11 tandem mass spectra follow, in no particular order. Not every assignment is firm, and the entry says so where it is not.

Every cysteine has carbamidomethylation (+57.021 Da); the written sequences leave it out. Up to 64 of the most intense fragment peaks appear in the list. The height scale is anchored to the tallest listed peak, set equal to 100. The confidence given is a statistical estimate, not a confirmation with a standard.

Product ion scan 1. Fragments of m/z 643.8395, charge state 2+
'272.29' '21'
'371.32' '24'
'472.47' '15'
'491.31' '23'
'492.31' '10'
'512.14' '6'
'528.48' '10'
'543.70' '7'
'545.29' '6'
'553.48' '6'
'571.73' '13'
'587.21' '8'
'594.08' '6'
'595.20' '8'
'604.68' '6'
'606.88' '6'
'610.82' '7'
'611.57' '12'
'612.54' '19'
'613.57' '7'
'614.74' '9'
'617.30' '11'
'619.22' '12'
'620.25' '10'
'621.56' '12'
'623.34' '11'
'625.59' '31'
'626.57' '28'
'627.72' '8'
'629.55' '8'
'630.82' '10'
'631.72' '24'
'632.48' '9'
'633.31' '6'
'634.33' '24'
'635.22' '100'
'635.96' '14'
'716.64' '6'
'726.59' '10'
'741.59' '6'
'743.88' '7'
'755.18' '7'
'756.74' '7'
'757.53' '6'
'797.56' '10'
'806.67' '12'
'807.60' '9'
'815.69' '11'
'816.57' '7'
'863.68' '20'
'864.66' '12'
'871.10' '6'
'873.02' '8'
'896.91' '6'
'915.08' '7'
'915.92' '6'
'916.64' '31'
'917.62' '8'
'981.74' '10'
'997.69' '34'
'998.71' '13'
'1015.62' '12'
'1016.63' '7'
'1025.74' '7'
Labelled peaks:
272.29,y2
371.32,y3
472.47,y4
629.55,b8
815.69,b10
916.64,b11
1015.62,b12
553.48,y5-18
797.56,b10-18
997.69,b12-18
635.22,precursor-18^2+
917.62,b11 isotope
998.71,b12-18 isotope
1016.63,b12 isotope
Suggested sequence: [+42.0106]-AGSAAASASVTVPR, probability 99%
PTMs: acetylation on the N-terminus; Intensity explained: 36%

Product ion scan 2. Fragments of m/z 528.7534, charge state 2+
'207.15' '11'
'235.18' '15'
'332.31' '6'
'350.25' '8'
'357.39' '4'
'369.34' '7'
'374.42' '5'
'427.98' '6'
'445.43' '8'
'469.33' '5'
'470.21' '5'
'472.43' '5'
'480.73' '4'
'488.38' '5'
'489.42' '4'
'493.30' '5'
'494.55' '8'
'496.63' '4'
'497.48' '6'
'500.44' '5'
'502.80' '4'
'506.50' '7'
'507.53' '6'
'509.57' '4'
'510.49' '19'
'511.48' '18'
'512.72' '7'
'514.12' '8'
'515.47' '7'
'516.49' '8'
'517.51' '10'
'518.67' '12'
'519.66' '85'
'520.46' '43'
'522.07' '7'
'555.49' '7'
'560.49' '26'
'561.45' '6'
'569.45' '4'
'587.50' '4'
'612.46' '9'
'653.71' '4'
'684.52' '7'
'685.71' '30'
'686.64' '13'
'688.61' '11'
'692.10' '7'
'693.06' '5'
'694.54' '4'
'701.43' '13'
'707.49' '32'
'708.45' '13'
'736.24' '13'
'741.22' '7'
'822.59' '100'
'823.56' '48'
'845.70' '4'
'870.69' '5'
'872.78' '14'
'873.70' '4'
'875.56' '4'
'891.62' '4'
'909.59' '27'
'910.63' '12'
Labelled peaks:
374.42,y3
445.43,y4
560.49,y5
707.49,y6
822.59,y7
909.59,y8
235.18,b2
350.25,b3
497.48,b4
612.46,b5
357.39,y3-17
891.62,y8-18
332.31,b3-18
207.15,a2
469.33,a4
519.66,precursor-18^2+
561.45,y5 isotope
708.45,y6 isotope
823.56,y7 isotope
Suggested sequence: FSDFDANLK, probability 99%
PTMs: none; Intensity explained: 52%

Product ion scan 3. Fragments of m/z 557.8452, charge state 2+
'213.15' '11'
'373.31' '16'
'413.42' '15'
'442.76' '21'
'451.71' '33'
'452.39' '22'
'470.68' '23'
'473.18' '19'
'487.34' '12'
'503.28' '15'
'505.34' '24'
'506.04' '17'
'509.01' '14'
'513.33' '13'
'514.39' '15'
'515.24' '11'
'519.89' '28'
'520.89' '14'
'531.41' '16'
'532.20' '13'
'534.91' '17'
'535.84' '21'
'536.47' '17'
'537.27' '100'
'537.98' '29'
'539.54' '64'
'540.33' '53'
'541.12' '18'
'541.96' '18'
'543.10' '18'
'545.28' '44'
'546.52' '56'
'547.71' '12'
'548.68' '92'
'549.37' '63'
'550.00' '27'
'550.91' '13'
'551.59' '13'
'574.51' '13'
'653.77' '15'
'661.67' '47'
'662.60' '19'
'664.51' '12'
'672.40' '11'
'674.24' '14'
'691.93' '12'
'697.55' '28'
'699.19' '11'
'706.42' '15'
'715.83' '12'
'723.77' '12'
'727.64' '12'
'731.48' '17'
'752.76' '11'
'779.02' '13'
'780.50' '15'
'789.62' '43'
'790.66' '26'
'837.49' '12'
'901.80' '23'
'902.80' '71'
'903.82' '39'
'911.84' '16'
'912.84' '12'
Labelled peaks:
574.51,y6
661.67,y7
789.62,y8
902.80,y9
213.15,b2
911.84,b9
548.68,precursor-18^2+
662.60,y7 isotope
790.66,y8 isotope
903.82,y9 isotope
Suggested sequence: VLLQSTGVIGK, probability 99%
PTMs: none; Intensity explained: 24%

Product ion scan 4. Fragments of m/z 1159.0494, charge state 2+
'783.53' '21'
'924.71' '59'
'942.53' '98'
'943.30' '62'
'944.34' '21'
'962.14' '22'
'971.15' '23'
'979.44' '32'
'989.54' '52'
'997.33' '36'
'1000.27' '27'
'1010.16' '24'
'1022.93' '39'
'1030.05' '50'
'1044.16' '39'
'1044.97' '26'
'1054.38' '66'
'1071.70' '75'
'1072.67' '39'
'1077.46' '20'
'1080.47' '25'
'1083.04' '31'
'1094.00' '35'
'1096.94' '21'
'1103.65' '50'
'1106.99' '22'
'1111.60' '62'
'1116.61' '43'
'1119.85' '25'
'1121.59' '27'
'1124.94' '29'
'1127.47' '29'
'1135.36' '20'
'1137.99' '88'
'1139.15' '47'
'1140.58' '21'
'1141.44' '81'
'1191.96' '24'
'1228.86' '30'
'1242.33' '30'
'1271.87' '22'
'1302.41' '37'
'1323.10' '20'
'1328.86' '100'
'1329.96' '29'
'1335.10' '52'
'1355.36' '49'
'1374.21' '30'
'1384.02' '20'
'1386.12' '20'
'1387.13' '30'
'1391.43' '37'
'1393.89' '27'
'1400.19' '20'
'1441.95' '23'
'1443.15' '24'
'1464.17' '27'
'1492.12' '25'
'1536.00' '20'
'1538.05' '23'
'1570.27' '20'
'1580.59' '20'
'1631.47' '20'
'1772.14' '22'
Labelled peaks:
924.71,y7
1071.70,y8
1271.87,y10
1328.86,y11
1441.95,y12
1772.14,y15
989.54,b9
1393.89,b13
1072.67,y8 isotope
1329.96,y11 isotope
1443.15,y12 isotope
Suggested sequence: SSEELSDQLGSLFSEEQLYR, probability 90%
PTMs: none; Intensity explained: 21%

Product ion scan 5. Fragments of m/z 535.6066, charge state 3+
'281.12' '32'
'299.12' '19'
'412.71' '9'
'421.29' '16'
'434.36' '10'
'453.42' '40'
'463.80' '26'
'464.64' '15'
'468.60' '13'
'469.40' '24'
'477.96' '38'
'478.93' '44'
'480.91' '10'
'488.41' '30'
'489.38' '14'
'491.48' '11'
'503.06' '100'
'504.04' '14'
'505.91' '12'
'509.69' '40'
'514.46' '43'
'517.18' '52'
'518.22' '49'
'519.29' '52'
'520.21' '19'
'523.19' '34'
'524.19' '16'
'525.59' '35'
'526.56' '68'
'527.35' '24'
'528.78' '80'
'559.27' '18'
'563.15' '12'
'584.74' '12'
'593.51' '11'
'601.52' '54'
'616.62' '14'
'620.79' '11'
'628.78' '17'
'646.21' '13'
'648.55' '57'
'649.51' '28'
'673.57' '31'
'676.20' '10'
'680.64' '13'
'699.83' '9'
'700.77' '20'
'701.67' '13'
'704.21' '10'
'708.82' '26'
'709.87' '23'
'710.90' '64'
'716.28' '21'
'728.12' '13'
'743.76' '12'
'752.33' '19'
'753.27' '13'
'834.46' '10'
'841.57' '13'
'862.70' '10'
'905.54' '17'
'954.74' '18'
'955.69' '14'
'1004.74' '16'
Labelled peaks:
488.41,y4
601.52,y5
593.51,y11^2+
628.78,y12^2+
834.46,b8
905.54,b9
453.42,b9^2+
503.06,b10^2+
559.27,b11^2+
616.62,b12^2+
680.64,b13^2+
Suggested sequence: GQYAADVEAVINQAR, probability 90%
PTMs: none; Intensity explained: 20%

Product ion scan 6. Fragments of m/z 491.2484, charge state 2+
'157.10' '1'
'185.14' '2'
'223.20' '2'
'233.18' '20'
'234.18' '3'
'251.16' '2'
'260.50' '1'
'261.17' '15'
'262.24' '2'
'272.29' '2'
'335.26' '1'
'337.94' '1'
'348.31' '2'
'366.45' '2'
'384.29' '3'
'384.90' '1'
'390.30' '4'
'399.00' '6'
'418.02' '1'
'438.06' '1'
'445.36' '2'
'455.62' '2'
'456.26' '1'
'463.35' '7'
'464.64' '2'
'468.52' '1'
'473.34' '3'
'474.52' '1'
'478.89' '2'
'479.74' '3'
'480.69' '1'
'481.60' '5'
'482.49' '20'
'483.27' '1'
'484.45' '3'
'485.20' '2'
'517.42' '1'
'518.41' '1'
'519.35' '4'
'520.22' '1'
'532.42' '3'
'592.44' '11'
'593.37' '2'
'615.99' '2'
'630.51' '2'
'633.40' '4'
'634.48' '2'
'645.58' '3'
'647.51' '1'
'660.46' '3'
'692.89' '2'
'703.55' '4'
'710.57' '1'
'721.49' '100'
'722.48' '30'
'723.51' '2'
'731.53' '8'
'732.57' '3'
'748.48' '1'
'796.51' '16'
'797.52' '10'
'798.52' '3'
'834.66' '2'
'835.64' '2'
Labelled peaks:
463.35,y5
592.44,y6
721.49,y7
834.66,y8
261.17,b2
390.30,b3
519.35,b4
703.55,y7-18
233.18,a2
482.49,precursor-18^2+
520.22,b4 isotope
593.37,y6 isotope
722.48,y7 isotope
Suggested sequence: FIEEGATSK, probability 99%
PTMs: none; Intensity explained: 62%

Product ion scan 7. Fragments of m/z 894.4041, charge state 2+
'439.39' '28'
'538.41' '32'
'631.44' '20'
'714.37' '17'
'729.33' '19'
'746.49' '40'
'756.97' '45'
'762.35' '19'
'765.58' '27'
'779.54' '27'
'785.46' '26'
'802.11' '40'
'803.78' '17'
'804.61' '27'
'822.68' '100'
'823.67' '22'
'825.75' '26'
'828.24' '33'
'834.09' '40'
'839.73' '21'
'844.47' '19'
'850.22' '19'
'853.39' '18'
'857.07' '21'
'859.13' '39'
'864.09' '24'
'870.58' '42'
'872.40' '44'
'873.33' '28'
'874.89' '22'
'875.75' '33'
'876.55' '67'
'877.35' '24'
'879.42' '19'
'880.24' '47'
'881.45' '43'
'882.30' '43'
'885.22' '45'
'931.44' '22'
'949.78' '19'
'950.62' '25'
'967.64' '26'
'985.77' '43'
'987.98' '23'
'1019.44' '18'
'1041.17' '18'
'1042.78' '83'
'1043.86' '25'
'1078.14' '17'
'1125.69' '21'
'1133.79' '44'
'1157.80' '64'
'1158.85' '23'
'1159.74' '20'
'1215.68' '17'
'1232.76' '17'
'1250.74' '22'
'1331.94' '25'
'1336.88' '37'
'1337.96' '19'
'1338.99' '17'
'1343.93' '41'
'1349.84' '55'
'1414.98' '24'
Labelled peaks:
439.39,y3
538.41,y4
822.68,y8
985.77,y9
1042.78,y10
1157.80,y11
1343.93,y12
1414.98,y13
631.44,b6
746.49,b7
1250.74,b13
1349.84,b14
804.61,y8-18
785.46,b8-18
1232.76,b13-18
765.58,y7 or y14^2+
823.67,y8 isotope
1043.86,y10 isotope
1158.85,y11 isotope
Suggested sequence: GSNDAWDGYGGAVVYTR, probability 99%
PTMs: none; Intensity explained: 36%

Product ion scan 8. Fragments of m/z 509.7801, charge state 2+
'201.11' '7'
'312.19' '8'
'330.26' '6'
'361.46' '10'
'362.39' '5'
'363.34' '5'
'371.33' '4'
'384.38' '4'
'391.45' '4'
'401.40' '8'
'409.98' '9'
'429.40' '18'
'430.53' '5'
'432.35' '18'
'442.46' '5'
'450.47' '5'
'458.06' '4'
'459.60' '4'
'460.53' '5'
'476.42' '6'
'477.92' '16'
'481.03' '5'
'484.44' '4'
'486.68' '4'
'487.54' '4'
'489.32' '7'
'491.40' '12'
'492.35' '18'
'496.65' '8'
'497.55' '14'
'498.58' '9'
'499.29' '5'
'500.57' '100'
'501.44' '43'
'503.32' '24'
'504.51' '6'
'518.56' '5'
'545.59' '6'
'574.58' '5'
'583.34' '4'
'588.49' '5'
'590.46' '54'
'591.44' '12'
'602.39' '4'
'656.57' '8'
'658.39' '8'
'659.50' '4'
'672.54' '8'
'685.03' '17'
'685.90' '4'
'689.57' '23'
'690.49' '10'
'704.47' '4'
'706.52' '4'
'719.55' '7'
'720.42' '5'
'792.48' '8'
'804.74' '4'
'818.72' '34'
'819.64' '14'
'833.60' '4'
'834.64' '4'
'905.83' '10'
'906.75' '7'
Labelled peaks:
361.46,y3
432.35,y4
503.32,y5
590.46,y6
689.57,y7
818.72,y8
409.98,y8^2+
905.83,y9
330.26,b3
429.40,b4
658.39,b7
672.54,y7-17
312.19,b3-18
401.40,a4
500.57,precursor-18^2+
430.53,b4 isotope
504.51,y5 isotope
591.44,y6 isotope
659.50,b7 isotope
690.49,y7 isotope
819.64,y8 isotope
906.75,y9 isotope
Suggested sequence: ISEVSAASVR, probability 99%
PTMs: none; Intensity explained: 56%

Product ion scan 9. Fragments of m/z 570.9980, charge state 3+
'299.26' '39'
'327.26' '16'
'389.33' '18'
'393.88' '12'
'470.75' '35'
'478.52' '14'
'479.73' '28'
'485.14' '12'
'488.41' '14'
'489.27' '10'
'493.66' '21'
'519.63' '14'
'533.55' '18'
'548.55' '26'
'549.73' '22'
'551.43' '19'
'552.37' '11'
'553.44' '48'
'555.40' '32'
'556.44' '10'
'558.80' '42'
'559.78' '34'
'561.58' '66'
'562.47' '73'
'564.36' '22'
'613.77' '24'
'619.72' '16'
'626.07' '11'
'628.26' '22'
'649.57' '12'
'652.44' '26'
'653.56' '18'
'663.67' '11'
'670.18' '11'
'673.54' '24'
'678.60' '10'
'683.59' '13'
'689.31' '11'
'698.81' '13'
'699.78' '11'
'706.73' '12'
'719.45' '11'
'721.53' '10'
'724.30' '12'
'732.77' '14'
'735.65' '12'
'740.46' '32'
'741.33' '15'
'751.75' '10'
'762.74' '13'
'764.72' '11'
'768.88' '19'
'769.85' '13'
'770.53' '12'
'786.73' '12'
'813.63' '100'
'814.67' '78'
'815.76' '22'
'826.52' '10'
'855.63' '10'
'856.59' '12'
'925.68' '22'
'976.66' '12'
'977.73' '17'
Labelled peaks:
673.54,y6
628.26,y12^2+
826.52,b8
719.45,b14^2+
768.88,b15^2+
561.58,b11-18^2+
Suggested sequence: TIIQDSPAVLTNALVR, probability 80%; else something else, probability 20%

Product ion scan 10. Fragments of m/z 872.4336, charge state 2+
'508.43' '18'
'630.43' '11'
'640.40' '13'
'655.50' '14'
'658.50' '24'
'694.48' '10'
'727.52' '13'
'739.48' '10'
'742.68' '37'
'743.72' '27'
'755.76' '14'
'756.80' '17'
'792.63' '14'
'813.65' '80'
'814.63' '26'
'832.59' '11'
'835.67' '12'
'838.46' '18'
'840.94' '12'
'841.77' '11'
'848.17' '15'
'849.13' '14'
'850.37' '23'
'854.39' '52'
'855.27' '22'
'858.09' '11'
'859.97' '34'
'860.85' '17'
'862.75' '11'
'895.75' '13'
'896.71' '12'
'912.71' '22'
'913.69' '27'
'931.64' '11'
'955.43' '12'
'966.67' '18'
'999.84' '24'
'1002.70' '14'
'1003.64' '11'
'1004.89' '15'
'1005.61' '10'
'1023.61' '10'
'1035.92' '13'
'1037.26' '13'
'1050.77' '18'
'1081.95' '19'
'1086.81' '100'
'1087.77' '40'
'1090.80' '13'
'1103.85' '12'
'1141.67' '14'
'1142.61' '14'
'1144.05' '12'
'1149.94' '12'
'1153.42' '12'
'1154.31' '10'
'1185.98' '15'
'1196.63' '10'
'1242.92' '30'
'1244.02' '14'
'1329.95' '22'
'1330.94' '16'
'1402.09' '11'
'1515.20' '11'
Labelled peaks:
508.43,y4
655.50,y5
742.68,y6
813.65,y7
912.71,y8
999.84,y9
1086.81,y10
1185.98,y11
1242.92,y12
1329.95,y13
658.50,b7
832.59,b9
931.64,b10
1002.70,b11
727.52,b8-18
913.69,b10-18
1087.77,y10 isotope
1244.02,y12 isotope
1330.94,y13 isotope
Suggested sequence: EGDLSGVSSVASFFVSR, probability 99%
PTMs: none; Intensity explained: 43%

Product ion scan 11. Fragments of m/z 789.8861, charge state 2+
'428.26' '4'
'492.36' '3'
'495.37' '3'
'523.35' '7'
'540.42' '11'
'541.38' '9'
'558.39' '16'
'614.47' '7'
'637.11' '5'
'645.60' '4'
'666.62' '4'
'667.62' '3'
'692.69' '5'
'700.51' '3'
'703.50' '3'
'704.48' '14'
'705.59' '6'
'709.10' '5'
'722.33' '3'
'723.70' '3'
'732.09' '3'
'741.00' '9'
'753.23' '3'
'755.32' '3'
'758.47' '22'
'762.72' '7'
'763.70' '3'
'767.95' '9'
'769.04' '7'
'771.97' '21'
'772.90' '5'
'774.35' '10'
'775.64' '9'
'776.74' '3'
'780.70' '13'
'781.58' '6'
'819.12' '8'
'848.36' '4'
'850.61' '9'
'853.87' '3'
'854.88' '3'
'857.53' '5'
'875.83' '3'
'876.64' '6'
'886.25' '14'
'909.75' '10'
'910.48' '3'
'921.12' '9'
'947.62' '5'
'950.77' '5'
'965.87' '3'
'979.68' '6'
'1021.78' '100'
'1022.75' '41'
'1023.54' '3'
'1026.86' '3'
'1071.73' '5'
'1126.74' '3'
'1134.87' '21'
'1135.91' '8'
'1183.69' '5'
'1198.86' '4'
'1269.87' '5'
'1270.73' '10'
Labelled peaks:
666.62,y6
1021.78,y9
1134.87,y10
558.39,b6
1198.86,b12
1269.87,b13
428.26,b5-17
540.42,b6-18
1022.75,y9 isotope
1135.91,y10 isotope
Suggested sequence: GSNGEIPEETALAYK, probability 90%
PTMs: none; Intensity explained: 38%

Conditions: Sampled organism(s): Selaginella moellendorffii. Protease used: trypsin. Tandem mass spectra were obtained on Orbitrap Fusion Lumos. Fragments were measured at unit resolution, so match them within 0.5 m/z.